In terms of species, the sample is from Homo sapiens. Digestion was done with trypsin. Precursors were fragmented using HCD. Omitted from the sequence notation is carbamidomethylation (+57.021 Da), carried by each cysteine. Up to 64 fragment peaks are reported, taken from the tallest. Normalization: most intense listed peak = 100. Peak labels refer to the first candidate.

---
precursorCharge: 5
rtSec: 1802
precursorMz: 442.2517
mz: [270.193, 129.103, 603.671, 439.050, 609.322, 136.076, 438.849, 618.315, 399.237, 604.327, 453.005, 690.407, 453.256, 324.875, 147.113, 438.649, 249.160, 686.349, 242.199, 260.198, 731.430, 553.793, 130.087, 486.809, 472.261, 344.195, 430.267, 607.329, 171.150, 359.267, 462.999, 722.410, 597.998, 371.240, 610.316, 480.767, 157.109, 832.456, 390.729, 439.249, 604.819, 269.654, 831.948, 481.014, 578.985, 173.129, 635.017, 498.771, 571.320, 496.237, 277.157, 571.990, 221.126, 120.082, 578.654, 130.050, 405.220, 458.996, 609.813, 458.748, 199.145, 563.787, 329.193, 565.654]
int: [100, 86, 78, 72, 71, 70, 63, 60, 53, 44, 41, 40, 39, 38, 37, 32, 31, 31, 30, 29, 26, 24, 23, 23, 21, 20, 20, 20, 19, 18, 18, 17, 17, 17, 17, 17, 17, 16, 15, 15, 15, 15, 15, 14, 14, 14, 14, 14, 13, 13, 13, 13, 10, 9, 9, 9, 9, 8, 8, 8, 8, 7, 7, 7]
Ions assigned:
y1	147.113
y2	260.198
y3	359.267
y6	731.430
y7 2+	430.267
y8 2+	486.809
y8 3+	324.875
y13 3+	571.320
y14 3+	603.671
b2	270.193
b3	399.237
b6 2+	390.729
b7 2+	472.261
b8 2+	553.793
b9 2+	618.315
b13 3+	578.654
y1-H2O	129.103
y1-NH3	130.087
a2	242.199
a3	371.240
precursor-H2O 5+	438.649
precursor-NH3 5+	438.849
imm. Y	136.076
precursor-NH3 5+ 13C	439.050
precursor-NH3 5+ 13C2	439.249
b13 3+ 13C	578.985
Sequence: RIEPQRYYELKEKDVLK - 0.99
Chemical formula: C100H163N27O29; Calculated mass: 2206.2110 Da; Error: +5.0 ppm; From protein: Smad nuclear-interacting protein 1 (SNIP1, Q8TAD8)